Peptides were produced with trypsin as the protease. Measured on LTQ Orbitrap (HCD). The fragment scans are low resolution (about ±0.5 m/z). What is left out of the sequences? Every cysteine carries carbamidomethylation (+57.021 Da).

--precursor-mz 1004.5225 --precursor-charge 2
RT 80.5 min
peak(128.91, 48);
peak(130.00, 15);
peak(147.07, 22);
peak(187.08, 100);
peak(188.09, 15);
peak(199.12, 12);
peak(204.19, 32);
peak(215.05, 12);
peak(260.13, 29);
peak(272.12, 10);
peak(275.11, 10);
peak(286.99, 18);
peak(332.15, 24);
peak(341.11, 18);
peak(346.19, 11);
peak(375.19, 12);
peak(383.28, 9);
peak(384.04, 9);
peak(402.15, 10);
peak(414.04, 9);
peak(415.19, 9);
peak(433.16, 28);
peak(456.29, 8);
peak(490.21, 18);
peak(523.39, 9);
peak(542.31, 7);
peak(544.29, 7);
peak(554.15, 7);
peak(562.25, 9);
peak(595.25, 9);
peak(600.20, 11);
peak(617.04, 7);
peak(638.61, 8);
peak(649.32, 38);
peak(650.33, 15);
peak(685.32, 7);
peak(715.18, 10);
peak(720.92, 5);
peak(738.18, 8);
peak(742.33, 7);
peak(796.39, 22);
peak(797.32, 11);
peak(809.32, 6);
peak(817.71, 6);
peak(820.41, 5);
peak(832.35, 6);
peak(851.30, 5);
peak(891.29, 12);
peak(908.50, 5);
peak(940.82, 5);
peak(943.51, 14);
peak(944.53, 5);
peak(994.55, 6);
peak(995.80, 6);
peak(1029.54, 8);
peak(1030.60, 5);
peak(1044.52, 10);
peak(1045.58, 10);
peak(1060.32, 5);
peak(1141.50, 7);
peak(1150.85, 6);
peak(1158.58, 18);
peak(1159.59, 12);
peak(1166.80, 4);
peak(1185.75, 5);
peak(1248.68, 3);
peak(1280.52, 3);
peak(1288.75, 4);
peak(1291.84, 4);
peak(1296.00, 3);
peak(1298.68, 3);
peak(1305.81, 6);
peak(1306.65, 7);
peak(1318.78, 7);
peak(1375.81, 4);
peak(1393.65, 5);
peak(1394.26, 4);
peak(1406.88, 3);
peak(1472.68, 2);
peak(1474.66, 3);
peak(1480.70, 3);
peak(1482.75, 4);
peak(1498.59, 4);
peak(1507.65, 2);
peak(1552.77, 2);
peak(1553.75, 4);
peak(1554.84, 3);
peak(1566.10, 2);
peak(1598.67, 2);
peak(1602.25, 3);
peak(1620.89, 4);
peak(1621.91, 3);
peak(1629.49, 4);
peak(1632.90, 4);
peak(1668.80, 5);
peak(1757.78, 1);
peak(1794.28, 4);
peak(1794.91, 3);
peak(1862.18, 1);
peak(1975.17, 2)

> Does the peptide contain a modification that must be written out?
No.

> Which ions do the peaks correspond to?
147.07 → y1
260.13 → y2
375.19 → y3
490.21 → y4
1029.54 → y9
1158.58 → y10
1552.77 → y13
891.29 → y15²⁺
341.11 → b3
456.29 → b4
1141.50 → y10-NH3
832.35 → b7-H2O
1030.60 → y9 isotope
1159.59 → y10 isotope

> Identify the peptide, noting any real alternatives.
1. KVLDSFCEGLKQLDDLK (firm)

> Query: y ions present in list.
y1, y2, y3, y4, y9, y10, y13 and y15.